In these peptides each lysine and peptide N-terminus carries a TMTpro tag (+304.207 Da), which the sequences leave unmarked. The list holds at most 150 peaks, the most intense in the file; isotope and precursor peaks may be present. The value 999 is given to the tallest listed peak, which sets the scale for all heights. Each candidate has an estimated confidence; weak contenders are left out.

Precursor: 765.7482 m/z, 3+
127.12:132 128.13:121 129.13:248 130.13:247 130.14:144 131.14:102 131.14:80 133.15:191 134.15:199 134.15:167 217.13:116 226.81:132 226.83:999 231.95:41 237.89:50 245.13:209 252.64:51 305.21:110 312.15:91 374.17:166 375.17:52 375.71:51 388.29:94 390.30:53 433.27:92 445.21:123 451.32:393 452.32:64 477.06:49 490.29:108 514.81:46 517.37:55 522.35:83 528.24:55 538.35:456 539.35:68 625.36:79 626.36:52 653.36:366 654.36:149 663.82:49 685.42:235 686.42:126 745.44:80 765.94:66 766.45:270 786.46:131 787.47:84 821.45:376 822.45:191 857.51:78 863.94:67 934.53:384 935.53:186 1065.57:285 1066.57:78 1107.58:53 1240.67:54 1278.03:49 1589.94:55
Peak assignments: 451.32 is y1 +K, 538.35 is y2 +S, 685.42 is y3 +F, 786.46 is y4 +T, 857.51 is y5 +A, 433.27 is b1 +Q, 490.29 is b2 +G, 653.36 is b3 +Y, 821.45 is b5 +PA, 934.53 is b6 +L, 1065.57 is b7 +M, 625.36 is a3, 217.13 is internal-PF-CO, 245.13 is internal-PF, 374.17 is internal-PFE, 445.21 is internal-PFEA, 305.21 is intact tag, 127.12 is reporter, 128.13 is reporter, 129.13 is reporter, 130.13 is reporter, 130.14 is reporter, 131.14 is reporter, 131.14 is reporter, 133.15 is reporter, 134.15 is reporter, 134.15 is reporter, 375.17 is internal-PFE iso1, 452.32 is y1 iso1, 539.35 is y2 iso1, 626.36 is a3 iso1, 654.36 is b3 iso1, 686.42 is y3 iso1, 787.47 is y4 iso1, 822.45 is b5 iso1, 935.53 is b6 iso1, 1066.57 is b7 iso1
Candidate: QGYPALMPFEATFSK - confident
Modified residues: only the fixed ones
Chemical formula: C95[13C]14H165N19[15N]4O28S
Calculated mass: 2294.2266 Da
Precursor mass error: -1.7 ppm
Species: Bdellovibrio bacteriovorus
Measured neutral mass: 2294.223 Da
Order taken from the database: P4-A5, P8-E10

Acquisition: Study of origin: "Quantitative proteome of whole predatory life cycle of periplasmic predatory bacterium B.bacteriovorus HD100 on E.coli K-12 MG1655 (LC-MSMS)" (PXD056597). Origin (species): Bdellovibrio bacteriovorus HD100. Sample details: strain: HD100 and K-12 MG1655; material: cell pellet; genotype: wild type; medium: Ca/HEPES buffer. Cleavage enzyme: trypsin. Mass spectrometer used: Orbitrap Fusion Lumos.